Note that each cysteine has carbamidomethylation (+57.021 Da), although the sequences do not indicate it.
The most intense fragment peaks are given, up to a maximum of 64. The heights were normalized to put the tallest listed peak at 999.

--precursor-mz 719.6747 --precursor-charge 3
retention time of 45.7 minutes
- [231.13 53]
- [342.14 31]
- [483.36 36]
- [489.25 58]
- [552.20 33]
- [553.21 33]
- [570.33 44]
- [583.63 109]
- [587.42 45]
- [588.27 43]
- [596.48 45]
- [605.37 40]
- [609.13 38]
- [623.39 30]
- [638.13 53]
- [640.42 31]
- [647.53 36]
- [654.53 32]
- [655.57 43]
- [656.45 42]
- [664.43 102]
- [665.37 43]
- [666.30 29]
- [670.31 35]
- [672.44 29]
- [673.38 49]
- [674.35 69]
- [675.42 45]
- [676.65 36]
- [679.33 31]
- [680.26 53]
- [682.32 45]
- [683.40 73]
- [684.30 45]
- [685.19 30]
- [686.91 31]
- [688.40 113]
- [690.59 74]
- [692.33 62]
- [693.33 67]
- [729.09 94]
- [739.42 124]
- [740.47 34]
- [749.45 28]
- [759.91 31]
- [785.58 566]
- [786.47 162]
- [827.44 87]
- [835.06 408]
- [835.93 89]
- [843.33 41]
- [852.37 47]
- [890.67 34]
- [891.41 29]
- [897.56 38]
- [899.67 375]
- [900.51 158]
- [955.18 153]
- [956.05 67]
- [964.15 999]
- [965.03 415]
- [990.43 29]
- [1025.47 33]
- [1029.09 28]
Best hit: TEEEVLENESTWNLQHAK (probable)
Modifications: none
Monoisotopic mass: 2156.0022 Da
Matched intensity: 49%
Bond coverage: 8 of 17
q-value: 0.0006
Protein match: U5 snRNA-associated splicing factor (TCDM_00096, V5C2R5)
Position in protein: 827-844
Stretches of unproven order: T1-E2, N8-N13, Q15-K18
Annotated peaks:
483.36	y4
596.48	y5
664.43	y11^2+
729.09	y12^2+
785.58	y13^2+
835.06	y14^2+
899.67	y15^2+
964.15	y16^2+
231.13	b2
489.25	b4
955.18	y16-H2O^2+
342.14	b3-H2O

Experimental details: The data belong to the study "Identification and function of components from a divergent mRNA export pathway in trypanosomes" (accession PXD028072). This one is from Trypanosoma cruzi Dm28c. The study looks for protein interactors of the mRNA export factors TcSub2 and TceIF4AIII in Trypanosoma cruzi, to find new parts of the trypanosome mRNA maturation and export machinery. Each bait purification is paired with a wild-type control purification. Sample conditions: strain: Dm28c; treatment: pull-down bait TcSub2. Proteolysis was carried out with trypsin. Instrument of acquisition: LTQ Orbitrap XL ETD. Fragment masses are of low resolution, good to about 0.5 m/z.